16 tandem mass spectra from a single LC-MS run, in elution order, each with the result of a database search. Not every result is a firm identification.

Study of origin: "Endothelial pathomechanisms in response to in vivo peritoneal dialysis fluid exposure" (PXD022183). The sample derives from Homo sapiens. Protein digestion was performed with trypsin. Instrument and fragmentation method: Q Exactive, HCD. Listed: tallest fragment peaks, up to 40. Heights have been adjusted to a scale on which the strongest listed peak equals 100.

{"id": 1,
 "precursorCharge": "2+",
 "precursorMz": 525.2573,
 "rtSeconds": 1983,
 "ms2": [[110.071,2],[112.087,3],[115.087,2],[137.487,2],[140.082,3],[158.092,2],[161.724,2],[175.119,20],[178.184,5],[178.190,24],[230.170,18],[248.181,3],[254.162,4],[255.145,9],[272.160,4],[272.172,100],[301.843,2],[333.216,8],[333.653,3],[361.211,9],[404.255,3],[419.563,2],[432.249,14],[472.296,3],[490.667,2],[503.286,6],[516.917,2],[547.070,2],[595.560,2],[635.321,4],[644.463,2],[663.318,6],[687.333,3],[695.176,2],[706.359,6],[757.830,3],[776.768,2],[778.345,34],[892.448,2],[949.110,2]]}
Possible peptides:
1. (+229.16)-MAAC(+57.02)DPR	99%
Fragment matches: 112.087 Imm-R-NH3, 158.092 y1-NH3, 175.119 y1, 230.170 intact tag, 254.162 y2-H2O, 255.145 y2-NH3, 272.172 y2, 333.216 a1, 361.211 b1, 404.255 a2, 432.249 b2, 503.286 b3, 635.321 a4, 663.318 b4, 778.345 b5

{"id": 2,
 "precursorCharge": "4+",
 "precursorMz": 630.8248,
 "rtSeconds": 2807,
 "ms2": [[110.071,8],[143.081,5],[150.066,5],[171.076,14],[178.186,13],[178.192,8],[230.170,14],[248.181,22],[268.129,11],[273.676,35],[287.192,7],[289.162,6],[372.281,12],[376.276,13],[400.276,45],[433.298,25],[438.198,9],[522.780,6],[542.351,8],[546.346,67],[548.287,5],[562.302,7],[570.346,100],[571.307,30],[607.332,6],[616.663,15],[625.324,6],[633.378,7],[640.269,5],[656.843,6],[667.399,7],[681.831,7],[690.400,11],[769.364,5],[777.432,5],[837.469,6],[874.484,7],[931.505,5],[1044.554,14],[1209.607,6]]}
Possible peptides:
1. (+229.16)-GLP(+15.99)GPP(+15.99)GSNGNP(+15.99)GPP(+15.99)GPSGSP(+15.99)GK(+229.16)	70%
Fragment matches: 143.081 internal-P(+15.99)G-CO, 171.076 internal-P(+15.99)G, 230.170 intact tag, 268.129 internal-P(+15.99)GP, 273.676 y3++, 287.192 b1, 372.281 a2, 376.276 y1, 400.276 b2, 433.298 y2, 438.198 internal-P(+15.99)GPP(+15.99)G, 522.780 y9++, 542.351 a4, 546.346 y3, 562.302 y10-H2O++, 570.346 b4, 571.307 y10++, 633.378 y4, 667.399 b5, 690.400 y5, 777.432 y6, 837.469 b7, 874.484 y7, 931.505 y8, 1044.554 y9, 1209.607 b11

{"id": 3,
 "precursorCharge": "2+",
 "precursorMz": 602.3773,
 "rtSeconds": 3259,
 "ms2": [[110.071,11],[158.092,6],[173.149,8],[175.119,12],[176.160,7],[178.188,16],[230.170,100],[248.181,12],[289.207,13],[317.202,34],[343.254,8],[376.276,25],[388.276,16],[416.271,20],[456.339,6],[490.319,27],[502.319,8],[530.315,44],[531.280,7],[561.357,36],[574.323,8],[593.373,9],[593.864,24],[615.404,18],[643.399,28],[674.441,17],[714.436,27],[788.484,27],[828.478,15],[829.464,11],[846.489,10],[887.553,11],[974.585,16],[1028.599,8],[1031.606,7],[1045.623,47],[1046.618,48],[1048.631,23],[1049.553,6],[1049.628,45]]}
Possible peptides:
1. (+229.16)-SVGGIGQK(+229.16)	95%
Fragment matches: 230.170 intact tag, 289.207 a1, 317.202 b1, 376.276 y1, 388.276 a2, 416.271 b2, 502.319 a4, 530.315 b4, 561.357 y3, 593.373 p-H2O++, 593.864 p-NH3++, 615.404 a5, 643.399 b5, 674.441 y4, 714.436 y5-NH3, 788.484 y6, 828.478 b7, 887.553 y7

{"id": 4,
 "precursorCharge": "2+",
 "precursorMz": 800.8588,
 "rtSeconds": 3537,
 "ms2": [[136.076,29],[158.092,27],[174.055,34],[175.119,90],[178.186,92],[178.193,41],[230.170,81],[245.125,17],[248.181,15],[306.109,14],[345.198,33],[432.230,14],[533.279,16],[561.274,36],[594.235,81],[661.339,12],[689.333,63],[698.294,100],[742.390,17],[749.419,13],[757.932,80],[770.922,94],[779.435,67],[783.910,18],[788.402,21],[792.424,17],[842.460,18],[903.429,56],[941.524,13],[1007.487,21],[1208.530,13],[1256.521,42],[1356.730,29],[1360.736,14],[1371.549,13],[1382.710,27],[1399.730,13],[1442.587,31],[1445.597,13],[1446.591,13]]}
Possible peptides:
1. (+229.16)-DSEQVDSW(+31.99)MSR	90%
Fragment matches: 158.092 y1-NH3, 175.119 y1, 230.170 intact tag, 245.125 y2-NH3, 306.109 internal-SW(+31.99), 345.198 b1, 432.230 b2, 533.279 a3, 561.274 b3, 594.235 y4-NH3, 661.339 a4, 689.333 b4, 698.294 y5, 788.402 b5, 903.429 b6, 1208.530 b8, 1256.521 y10

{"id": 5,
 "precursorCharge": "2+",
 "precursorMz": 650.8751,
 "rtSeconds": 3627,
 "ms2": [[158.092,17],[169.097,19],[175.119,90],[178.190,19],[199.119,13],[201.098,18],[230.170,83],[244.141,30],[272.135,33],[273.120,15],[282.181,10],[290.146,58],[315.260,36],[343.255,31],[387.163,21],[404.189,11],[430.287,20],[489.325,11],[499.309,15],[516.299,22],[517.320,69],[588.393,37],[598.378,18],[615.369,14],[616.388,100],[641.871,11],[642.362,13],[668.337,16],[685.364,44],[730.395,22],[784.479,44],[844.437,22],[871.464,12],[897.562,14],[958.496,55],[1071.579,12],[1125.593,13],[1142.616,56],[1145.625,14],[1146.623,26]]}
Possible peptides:
1. (+229.16)-ISSVPAINN(+0.98)R	99%
Fragment matches: 158.092 y1-NH3, 169.097 internal-PA, 175.119 y1, 230.170 intact tag, 272.135 y2-H2O, 273.120 y2-NH3, 282.181 internal-PAI, 290.146 y2, 315.260 a1, 343.255 b1, 387.163 y3-NH3, 404.189 y3, 430.287 b2, 489.325 a3, 499.309 b3-H2O, 517.320 b3, 588.393 a4, 598.378 b4-H2O, 616.388 b4, 641.871 p-H2O++, 642.362 p-NH3++, 668.337 y6-NH3, 685.364 y6, 784.479 b6, 871.464 y8, 897.562 b7, 958.496 y9

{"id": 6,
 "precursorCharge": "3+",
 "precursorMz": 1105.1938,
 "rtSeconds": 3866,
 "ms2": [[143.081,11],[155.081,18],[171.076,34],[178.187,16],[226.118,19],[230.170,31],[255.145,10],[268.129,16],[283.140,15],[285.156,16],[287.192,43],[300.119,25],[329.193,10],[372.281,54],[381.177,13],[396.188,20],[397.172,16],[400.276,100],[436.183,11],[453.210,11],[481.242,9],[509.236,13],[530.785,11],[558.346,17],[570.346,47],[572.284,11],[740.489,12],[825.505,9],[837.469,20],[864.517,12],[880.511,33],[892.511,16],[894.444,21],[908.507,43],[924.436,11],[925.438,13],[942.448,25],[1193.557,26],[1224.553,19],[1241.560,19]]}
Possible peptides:
1. (+229.16)-GLP(+15.99)GPP(+15.99)GAP(+15.99)GPQGFQGPPGEP(+15.99)GEP(+15.99)GASGPMGPR	15%
2. (+229.16)-GLP(+15.99)GPP(+15.99)GAPGPQGFQGPP(+15.99)GEP(+15.99)GEP(+15.99)GASGPMGPR	15%
These differ only in where the modification sits.
Fragment matches (first sequence): 143.081 internal-P(+15.99)G-CO, 155.081 internal-GP, 171.076 internal-P(+15.99)G, 226.118 internal-PQ, 230.170 intact tag, 255.145 y2-NH3, 268.129 internal-P(+15.99)GP, 283.140 internal-GPQ, 287.192 b1, 300.119 internal-GEP(+15.99), 329.193 y3, 372.281 a2, 381.177 internal-P(+15.99)GPP(+15.99), 396.188 internal-P(+15.99)GPQ, 397.172 internal-PGEP(+15.99), 400.276 b2, 453.210 internal-P(+15.99)GPQG, 509.236 internal-P(+15.99)GPP(+15.99)GA, 570.346 b4, 837.469 b7, 880.511 a8, 908.507 b8, 924.436 y10-H2O, 942.448 y10, 1241.560 y13

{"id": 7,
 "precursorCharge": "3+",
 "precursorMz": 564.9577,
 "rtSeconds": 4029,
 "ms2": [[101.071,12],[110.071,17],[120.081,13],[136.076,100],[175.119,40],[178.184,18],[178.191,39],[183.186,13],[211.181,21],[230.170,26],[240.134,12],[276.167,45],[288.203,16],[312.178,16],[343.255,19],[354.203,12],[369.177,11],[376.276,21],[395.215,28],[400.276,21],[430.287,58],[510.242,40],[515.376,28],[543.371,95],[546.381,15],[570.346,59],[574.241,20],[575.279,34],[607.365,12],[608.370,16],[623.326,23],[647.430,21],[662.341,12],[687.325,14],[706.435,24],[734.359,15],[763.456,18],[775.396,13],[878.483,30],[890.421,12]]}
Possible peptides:
1. (+229.16)-LSLYGDQIDM(+15.99)HR	99%
Fragment matches: 101.071 Imm-Q, 110.071 Imm-H, 136.076 Imm-Y, 175.119 y1, 230.170 intact tag, 312.178 y2, 343.255 b1, 395.215 y3-CH4SO, 430.287 b2, 510.242 y4-CH4SO, 515.376 a3, 543.371 b3, 574.241 y4, 623.326 y5-CH4SO, 687.325 y5, 706.435 b4, 763.456 b5, 878.483 b6

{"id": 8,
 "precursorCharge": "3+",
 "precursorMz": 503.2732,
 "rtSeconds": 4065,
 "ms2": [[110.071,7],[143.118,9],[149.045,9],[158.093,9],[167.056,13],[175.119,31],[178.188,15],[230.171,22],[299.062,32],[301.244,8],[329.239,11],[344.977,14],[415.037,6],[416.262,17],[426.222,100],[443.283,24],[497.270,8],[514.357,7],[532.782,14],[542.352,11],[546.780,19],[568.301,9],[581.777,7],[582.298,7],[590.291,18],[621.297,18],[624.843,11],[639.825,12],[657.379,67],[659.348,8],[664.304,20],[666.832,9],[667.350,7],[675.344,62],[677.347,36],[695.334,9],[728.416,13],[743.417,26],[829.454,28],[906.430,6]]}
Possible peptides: no confident match

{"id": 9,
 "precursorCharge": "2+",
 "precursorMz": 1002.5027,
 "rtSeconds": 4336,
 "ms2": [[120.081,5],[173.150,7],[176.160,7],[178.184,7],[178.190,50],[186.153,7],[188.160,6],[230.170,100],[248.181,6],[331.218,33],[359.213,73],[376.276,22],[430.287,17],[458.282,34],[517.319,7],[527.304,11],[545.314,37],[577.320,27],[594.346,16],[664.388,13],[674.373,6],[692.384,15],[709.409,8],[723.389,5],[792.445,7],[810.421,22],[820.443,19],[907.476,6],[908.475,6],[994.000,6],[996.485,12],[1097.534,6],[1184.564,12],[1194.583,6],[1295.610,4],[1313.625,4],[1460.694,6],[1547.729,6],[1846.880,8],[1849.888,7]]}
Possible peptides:
1. (+229.16)-EVSFQSTGESEW(+31.99)K(+229.16)	90%
Fragment matches: 120.081 Imm-F, 230.170 intact tag, 331.218 a1, 359.213 b1, 376.276 y1, 430.287 a2, 458.282 b2, 517.319 a3, 527.304 b3-H2O, 545.314 b3, 577.320 y2-NH3, 594.346 y2, 664.388 a4, 674.373 b4-H2O, 692.384 b4, 723.389 y3, 792.445 a5, 810.421 y4, 820.443 b5, 907.476 b6, 908.475 b6 M+1, 996.485 y6, 1097.534 y7, 1184.564 y8, 1194.583 b9

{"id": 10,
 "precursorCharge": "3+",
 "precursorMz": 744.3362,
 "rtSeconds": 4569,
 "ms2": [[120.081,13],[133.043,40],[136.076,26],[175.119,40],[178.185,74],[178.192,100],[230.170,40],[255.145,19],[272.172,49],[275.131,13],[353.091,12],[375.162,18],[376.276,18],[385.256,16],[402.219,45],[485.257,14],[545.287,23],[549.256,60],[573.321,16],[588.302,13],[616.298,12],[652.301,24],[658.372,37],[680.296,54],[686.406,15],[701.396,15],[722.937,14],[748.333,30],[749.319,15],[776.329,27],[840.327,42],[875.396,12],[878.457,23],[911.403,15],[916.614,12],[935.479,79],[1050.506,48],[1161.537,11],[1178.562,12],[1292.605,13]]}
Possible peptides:
1. (+229.16)-GDM(+15.99)MC(+57.02)VNQN(+0.98)GGYLC(+57.02)IPR	99%
Fragment matches: 133.043 Imm-C(cam), 136.076 Imm-Y, 175.119 y1, 230.170 intact tag, 255.145 y2-NH3, 272.172 y2, 385.256 y3, 402.219 b2, 485.257 b3-CH4SO, 545.287 y4, 549.256 b3, 616.298 b4-CH4SO, 652.301 a4, 658.372 y5, 680.296 b4, 776.329 b5-CH4SO, 840.327 b5, 875.396 b6-CH4SO, 878.457 y7, 935.479 y8, 1050.506 y9, 1161.537 y10-NH3, 1178.562 y10, 1292.605 y11

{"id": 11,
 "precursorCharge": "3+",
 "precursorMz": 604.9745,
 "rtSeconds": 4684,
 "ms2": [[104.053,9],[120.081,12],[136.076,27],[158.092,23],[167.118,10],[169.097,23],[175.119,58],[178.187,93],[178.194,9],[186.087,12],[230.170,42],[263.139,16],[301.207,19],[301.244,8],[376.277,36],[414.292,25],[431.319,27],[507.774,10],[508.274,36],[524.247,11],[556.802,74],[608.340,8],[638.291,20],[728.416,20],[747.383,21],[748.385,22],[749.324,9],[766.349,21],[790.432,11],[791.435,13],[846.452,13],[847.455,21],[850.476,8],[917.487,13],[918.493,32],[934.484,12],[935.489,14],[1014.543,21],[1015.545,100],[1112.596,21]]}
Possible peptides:
1. (+229.16)-ALW(+3.99)ADSGIQNAYDR	85%
Fragment matches: 136.076 Imm-Y, 158.092 y1-NH3, 175.119 y1, 230.170 intact tag, 301.207 b1, 414.292 b2, 524.247 y4, 638.291 y5, 749.324 y6-NH3, 766.349 y6, 790.432 b5, 934.484 b7, 935.489 b7 M+1

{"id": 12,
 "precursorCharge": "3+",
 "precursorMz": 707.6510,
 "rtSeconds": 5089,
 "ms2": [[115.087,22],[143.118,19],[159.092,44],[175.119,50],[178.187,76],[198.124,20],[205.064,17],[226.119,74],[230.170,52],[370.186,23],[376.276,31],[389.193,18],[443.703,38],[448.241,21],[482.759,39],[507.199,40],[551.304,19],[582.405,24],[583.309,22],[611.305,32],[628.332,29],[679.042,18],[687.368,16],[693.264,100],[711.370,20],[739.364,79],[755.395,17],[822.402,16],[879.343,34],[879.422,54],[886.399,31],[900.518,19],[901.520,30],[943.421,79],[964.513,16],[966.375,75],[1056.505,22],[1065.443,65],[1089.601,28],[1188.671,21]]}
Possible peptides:
1. (+229.16)-W(+31.99)YQM(+15.99)GIVSWGEGC(+57.02)DR	90%
Fragment matches: 159.092 Imm-W, 175.119 y1, 205.064 internal-M(+15.99)G, 230.170 intact tag, 448.241 b1, 507.199 y4, 583.309 a2, 611.305 b2, 693.264 y6, 711.370 a3, 739.364 b3, 822.402 b4-CH4SO, 879.343 y7, 879.422 b5-CH4SO, 886.399 b4, 943.421 b5, 966.375 y8, 1056.505 b6, 1065.443 y9

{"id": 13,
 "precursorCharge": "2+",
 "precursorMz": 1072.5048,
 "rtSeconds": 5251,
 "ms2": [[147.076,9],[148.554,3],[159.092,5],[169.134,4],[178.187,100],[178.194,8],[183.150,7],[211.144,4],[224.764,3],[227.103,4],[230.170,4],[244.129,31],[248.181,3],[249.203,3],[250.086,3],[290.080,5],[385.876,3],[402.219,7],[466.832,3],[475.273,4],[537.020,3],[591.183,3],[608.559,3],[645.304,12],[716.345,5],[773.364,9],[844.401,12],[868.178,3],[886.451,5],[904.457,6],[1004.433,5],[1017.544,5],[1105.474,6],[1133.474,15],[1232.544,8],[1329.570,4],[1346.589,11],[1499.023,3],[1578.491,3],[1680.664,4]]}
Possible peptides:
1. (+229.16)-GDQDAGAC(+57.02)EVNPLAC(+57.02)LPQ	99%
Fragment matches: 147.076 y1, 227.103 y2-NH3, 230.170 intact tag, 244.129 y2, 402.219 b2, 645.304 b4, 716.345 b5, 773.364 b6, 844.401 b7, 1004.433 b8, 1105.474 a9, 1133.474 b9, 1232.544 b10, 1329.570 b11-NH3, 1346.589 b11

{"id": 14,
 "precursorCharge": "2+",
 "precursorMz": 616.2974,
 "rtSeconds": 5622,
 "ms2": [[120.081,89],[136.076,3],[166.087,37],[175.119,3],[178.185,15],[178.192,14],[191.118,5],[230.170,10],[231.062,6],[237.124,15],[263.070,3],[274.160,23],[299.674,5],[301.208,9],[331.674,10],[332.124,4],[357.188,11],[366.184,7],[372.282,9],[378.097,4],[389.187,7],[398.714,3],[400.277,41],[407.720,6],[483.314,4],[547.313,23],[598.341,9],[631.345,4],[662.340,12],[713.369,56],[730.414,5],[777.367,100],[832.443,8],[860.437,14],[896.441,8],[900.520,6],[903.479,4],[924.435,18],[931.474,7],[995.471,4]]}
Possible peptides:
1. (+229.16)-AVM(+15.99)DDFAAF	99%
Fragment matches: 120.081 Imm-F, 166.087 y1, 230.170 intact tag, 231.062 internal-DD, 237.124 y2, 263.070 internal-M(+15.99)D, 301.208 b1, 372.282 a2, 378.097 internal-M(+15.99)DD, 400.277 b2, 483.314 b3-CH4SO, 547.313 b3, 598.341 b4-CH4SO, 662.340 b4, 713.369 b5-CH4SO, 777.367 b5, 860.437 b6-CH4SO, 896.441 a6, 924.435 b6, 931.474 b7-CH4SO, 995.471 b7

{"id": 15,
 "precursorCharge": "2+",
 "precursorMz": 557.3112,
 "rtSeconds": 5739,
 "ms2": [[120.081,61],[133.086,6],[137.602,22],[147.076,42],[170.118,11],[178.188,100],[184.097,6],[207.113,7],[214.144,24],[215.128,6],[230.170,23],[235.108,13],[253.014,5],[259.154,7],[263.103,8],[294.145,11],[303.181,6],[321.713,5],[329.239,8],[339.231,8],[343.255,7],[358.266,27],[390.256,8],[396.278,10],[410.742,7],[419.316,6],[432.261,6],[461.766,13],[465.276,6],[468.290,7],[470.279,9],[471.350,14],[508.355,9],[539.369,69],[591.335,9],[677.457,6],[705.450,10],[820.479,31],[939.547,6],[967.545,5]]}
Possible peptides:
1. K(+229.16)LSFDFQ	30%
Fragment matches: 120.081 Imm-F, 147.076 y1, 230.170 intact tag, 294.145 y2, 410.742 b5++, 471.350 b2, 677.457 a4, 705.450 b4, 820.479 b5, 939.547 a6, 967.545 b6

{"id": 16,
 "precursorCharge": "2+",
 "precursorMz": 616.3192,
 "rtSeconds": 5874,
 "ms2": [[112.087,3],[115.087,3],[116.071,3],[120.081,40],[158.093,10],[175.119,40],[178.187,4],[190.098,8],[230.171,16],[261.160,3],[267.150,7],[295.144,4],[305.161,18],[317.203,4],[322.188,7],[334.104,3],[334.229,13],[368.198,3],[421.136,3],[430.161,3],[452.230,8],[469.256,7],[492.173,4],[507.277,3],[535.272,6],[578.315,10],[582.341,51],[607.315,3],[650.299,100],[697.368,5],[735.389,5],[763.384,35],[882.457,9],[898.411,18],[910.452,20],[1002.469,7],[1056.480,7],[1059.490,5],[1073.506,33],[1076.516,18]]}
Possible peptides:
1. (+229.16)-SW(+31.99)DIFFR	90%
Fragment matches: 112.087 Imm-R-NH3, 120.081 Imm-F, 158.093 y1-NH3, 175.119 y1, 230.171 intact tag, 261.160 internal-IF, 267.150 internal-FF-CO, 295.144 internal-FF, 305.161 y2-NH3, 317.203 b1, 322.188 y2, 334.104 internal-W(+31.99)D, 452.230 y3-NH3, 469.256 y3, 507.277 a2, 535.272 b2, 582.341 y4, 607.315 p-H2O++, 650.299 b3, 697.368 y5, 735.389 a4, 763.384 b4, 882.457 a5, 898.411 y6-NH3, 910.452 b5